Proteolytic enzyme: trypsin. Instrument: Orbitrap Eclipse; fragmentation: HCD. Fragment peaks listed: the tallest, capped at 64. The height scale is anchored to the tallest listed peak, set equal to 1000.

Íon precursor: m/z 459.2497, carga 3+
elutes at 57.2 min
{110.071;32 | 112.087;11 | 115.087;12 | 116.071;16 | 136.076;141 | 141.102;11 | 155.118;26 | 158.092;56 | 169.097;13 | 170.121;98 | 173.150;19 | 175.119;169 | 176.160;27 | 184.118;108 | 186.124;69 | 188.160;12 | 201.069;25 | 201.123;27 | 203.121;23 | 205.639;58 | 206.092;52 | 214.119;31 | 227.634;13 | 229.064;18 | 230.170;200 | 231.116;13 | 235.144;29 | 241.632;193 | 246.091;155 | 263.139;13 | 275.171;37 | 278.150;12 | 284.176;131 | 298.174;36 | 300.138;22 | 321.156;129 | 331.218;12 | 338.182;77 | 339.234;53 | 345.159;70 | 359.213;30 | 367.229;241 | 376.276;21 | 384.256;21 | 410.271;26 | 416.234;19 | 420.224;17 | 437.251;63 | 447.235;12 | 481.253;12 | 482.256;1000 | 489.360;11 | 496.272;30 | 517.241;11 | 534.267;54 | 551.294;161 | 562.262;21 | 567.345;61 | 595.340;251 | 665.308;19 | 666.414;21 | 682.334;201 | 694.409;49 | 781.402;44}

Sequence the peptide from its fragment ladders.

The precursor's neutral mass is 1374.727 Da, given m/z 459.2497 and charge 3+.

For the y series, read from the C-terminus and start from water plus a proton (19.018):
y1 175.119: +156.101 = R
y2 338.182: +163.063 = Y
y3 437.251: +99.069 = V
y4 551.294: +114.043 = N
y5 682.334: +131.040 = M
y6 781.402: +99.068 = V
Subtracting the last y ion from MH+: 594.33 = an unresolved gap

The b series is read from the N-terminus and starts from a proton (1.007):
b1 367.229: +366.222 = H with the terminal +229.16
b2 482.256: +115.027 = D
b3 595.340: +113.084 = L/I
b4 694.409: +99.069 = V

The matched peptide reads (tmt)-HDLVMNVYR and has a calculated mass of 1374.728 Da. The ladders do not distinguish L from I.

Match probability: 0.99
Fragment assignments: 482.256 b2, 595.340 b3, 367.229 b1, 682.334 y5, 230.170 whole tag, 241.632 b2^2, 175.119 y1, 551.294 y4, 246.091 internal-MN, 136.076 immonium Y, 321.156 y2-NH3, 184.118 b1^2, 338.182 y2, 345.159 internal-VMN, 186.124 internal-NV-CO, 437.251 y3, 567.345 a3, 158.092 y1-NH3, 534.267 y4-NH3, 339.234 a1, 694.409 b4, 781.402 y6, 298.174 b3^2, 110.071 immonium H, 214.119 internal-NV, 235.144 internal-VY-CO, 203.121 internal-VM-CO, 666.414 a4, 665.308 y5-NH3, 420.224 y3-NH3, 263.139 internal-VY, 231.116 internal-VM, 112.087 immonium R-NH3